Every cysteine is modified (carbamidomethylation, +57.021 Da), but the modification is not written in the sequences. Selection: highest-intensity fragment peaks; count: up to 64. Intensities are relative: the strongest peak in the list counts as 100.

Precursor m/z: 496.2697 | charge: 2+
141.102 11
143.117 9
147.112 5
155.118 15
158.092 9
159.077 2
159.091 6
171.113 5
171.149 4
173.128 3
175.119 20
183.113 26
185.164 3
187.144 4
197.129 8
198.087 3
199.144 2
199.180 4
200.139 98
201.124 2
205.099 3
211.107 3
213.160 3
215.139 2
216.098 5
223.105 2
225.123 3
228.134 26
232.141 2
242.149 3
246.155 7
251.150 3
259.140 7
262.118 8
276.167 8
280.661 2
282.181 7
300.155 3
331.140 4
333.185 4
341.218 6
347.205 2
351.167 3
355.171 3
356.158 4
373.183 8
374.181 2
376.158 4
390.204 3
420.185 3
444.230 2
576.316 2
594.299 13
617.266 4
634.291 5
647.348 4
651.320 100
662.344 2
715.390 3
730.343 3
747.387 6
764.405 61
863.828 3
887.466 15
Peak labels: 175.119: y1, 276.167: y2, 594.299: y5, 651.320: y6, 764.405: y7, 228.134: b2, 341.218: b3, 158.092: y1-NH3, 259.140: y2-NH3, 373.183: y3-NH3, 634.291: y6-NH3, 211.107: b2-NH3, 200.139: a2, 143.117: int. IG-CO, 171.113: int. IG, 198.087: int. NT-H2O, 205.099: int. GF, 216.098: int. NT, 262.118: int. FN, 420.185: int. GFNT
Top candidate: NLIGGFNTR
Conf.: 99%
PTMs: none
Formula: C43H70N14O13
Intensity explained: 66%
Backbone bonds with an ion: 5 of 8
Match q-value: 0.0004
Protein: Elongation factor 1-gamma 1 (MMYC01_204766, A0A175W7C5)
Position in protein: 310-318
Neutral mass: 990.525 Da
Cleavage: one end was not made by the enzyme
Order taken from the database: N1-L2, G5-N7

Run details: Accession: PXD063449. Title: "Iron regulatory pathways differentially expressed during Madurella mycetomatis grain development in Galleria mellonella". Organism(s): Madurella mycetomatis. Conditions of this sample: strain: MM55; material: mycelia; treatment: iron limitation; time: 7 days; medium: iron-deplete yeast nitrogen base with glucose and glutamine, pH 6.5; extract: SDS lysate, FASP tryptic digest. The protease here was trypsin. The mass spectrometer used was Q Exactive, with HCD as the fragmentation method.